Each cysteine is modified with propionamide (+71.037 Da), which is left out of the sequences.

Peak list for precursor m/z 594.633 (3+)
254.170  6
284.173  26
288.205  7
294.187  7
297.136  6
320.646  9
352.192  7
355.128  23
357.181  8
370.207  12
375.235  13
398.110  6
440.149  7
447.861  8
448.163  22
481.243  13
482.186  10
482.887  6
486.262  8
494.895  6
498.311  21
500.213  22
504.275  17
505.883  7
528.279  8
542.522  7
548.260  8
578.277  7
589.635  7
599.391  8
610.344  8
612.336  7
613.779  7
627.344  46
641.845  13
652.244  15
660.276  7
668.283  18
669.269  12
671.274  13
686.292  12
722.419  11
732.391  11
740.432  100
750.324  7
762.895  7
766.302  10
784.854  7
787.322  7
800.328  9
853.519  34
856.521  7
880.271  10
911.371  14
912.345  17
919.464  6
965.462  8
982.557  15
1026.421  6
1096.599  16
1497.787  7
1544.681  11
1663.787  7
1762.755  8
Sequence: QENQWNELLETLHK
Confidence: 99%
Mods: none
Intensity explained: 53%
Cleavages seen: 9 of 13
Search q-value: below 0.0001
Protein's organism: Homo sapiens
Order not shown by the fragments: Q1-E2, N3-Q4, T11-L12, H13-K14
Annotation: 284.173 y2 | 355.128 b3-NH3 | 357.181 internal NEL | 481.243 internal ETLH | 498.311 y4 | 500.213 b4 | 627.344 y5 | 641.845 y10²⁺ | 668.283 b5-H2O | 669.269 b5-NH3 | 686.292 b5 | 722.419 y6-H2O | 740.432 y6 | 762.895 y12²⁺ | 800.328 b6 | 853.519 y7 | 911.371 b7-H2O | 912.345 b7-NH3 | 982.557 y8 | 1096.599 y9

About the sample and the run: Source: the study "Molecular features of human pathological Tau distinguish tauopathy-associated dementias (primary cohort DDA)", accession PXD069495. Organism(s): Homo sapiens. Experimental condition: material: cerebral cortex; clinical group: Alzheimer disease; extract: sarkosyl-insoluble fraction. Peptides were generated by digestion with trypsin. These spectra were measured on timsTOF Pro.